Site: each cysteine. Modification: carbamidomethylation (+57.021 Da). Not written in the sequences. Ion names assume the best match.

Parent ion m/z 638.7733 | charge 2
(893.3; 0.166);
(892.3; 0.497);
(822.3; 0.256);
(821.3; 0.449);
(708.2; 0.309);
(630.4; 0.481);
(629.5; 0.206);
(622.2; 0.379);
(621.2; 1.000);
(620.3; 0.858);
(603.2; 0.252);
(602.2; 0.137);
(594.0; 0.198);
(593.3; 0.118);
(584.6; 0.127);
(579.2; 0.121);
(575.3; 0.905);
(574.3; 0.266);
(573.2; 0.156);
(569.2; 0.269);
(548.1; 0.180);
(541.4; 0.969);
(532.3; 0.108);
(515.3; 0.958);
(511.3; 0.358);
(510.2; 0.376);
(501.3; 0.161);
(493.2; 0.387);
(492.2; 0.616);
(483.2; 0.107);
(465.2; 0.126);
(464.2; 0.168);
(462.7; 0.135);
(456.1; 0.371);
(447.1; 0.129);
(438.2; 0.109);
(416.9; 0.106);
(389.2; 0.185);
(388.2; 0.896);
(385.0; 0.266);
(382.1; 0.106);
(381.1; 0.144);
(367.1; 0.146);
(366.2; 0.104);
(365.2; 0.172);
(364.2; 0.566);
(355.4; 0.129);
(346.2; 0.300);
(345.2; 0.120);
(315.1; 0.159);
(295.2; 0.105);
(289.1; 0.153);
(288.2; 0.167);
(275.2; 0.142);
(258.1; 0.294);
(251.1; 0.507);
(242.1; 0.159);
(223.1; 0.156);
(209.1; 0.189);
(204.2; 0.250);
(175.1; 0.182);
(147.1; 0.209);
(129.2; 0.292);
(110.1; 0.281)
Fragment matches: 147.1 [y1 +K]; 204.2 [y2 +G]; 492.2 [y4 +CQ]; 621.2 [y5 +E]; 708.2 [y6 +S]; 821.3 [y7 +L]; 892.3 [y8 +A]; 515.3 [y9²⁺ +H]; 385.0 [b3 +CSH]; 456.1 [b4 +A]; 569.2 [b5 +L]; 315.1 [y3-NH3]; 603.2 [y5-H2O]; 367.1 [b3-H2O]; 110.1 [Imm-H]; 622.2 [y5 iso1]; 822.3 [y7 iso1]; 893.3 [y8 iso1]
Proposed sequence: CSHALSECQGK (prob. 0.99)
Theoretical neutral mass: 1275.5336 Da; Backbone bonds with an ion: 8 of 10; Observed mass: 1275.532 Da

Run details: Species: Mus musculus. The sample: material: foetal testis; time: embryonic day 16.5; genotype: Spocd1 HA-tagged (Spocd1HA/+); treatment: benzonase; extract: anti-HA immunoprecipitation. Proteins were digested with trypsin. Instrument: Orbitrap Fusion Lumos; fragmentation: HCD. Fragment tolerance: 0.5 m/z.